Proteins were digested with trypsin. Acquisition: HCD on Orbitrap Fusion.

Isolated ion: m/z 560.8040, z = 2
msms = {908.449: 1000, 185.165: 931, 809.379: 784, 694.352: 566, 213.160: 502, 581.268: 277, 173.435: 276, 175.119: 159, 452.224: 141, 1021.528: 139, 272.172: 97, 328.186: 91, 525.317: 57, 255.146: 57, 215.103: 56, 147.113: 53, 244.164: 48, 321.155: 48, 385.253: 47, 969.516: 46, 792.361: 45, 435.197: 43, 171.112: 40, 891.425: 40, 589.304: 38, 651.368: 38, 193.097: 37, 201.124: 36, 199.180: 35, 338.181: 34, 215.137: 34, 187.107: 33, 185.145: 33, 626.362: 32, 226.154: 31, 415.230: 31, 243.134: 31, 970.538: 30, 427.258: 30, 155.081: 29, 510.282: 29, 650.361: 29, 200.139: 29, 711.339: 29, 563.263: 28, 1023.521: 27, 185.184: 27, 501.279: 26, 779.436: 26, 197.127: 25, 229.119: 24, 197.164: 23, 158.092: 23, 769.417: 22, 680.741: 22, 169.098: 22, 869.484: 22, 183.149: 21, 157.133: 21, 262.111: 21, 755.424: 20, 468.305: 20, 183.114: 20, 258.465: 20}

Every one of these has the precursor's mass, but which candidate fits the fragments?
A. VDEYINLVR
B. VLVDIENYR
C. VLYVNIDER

Result: B, VLVDIENYR.

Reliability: high
Peak assignments: 908.449 = y7, 185.165 = a2, 809.379 = y6, 694.352 = y5, 213.160 = b2, 581.268 = y4, 175.119 = y1, 452.224 = y3, 1021.528 = y8, 328.186 = internal LVD, 215.103 = internal VD, 321.155 = y2-NH3, 792.361 = y6-NH3, 435.197 = y3-NH3, 891.425 = y7-NH3, 651.368 = b6-H2O, 201.124 = internal DI-CO, 338.181 = y2, 215.137 = internal IE-CO, 187.107 = internal VD-CO, 243.134 = internal IE, 427.258 = b4, 563.263 = y4-H2O, 229.119 = internal DI, 158.092 = y1-NH3